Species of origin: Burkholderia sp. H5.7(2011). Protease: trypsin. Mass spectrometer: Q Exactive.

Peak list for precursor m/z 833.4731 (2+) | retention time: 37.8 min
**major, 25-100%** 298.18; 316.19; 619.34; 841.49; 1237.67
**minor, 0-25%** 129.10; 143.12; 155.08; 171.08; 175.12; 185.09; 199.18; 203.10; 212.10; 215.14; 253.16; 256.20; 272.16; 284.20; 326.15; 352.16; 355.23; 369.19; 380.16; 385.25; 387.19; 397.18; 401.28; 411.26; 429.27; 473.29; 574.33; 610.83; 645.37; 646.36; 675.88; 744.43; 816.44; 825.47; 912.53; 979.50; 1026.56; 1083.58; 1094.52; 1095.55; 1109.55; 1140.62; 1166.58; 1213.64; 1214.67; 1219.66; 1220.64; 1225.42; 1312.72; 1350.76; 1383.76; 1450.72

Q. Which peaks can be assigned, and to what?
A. y1 +R = 175.12, y4 +GQL = 473.29, y5 +T = 574.33, y6 +A = 645.37, y7 +V = 744.43, y8 +P = 841.49, y9 +A = 912.53, y10 +N = 1026.56, y11 +G = 1083.58, y12 +G = 1140.62, y13 +P = 1237.67, y13++ = 619.34, y14 +L = 1350.76, y14++ = 675.88, b2 +TT = 203.10, b3 +L = 316.19, b4 +L = 429.27, y13-H2O = 1219.66, y13-NH3 = 1220.64, y13-NH3++ = 610.83, b2-H2O = 185.09, b3-H2O = 298.18, b4-H2O = 411.26, a4 = 401.28, int. PG = 155.08, int. PGG = 212.10, int. TL = 215.14, int. PGGN = 326.15, int. PGGNA = 397.18

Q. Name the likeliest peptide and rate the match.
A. TTLLPGGNAPVATGQLR (99%)

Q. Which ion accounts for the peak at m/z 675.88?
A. That peak, m/z 675.88, is y14++: the last 14 residues (LPGGNAPVATGQLR), charge 2+.

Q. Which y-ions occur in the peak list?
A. y1, y4, y5, y6, y7, y8, y9, y10, y11, y12, y13 and y14.

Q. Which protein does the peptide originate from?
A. Tellurium resistance protein TerA (WI38_33765, A0A124L5M3, Burkholderia ubonensis), residues 2 to 18 (other genes whose proteins hold it: 5).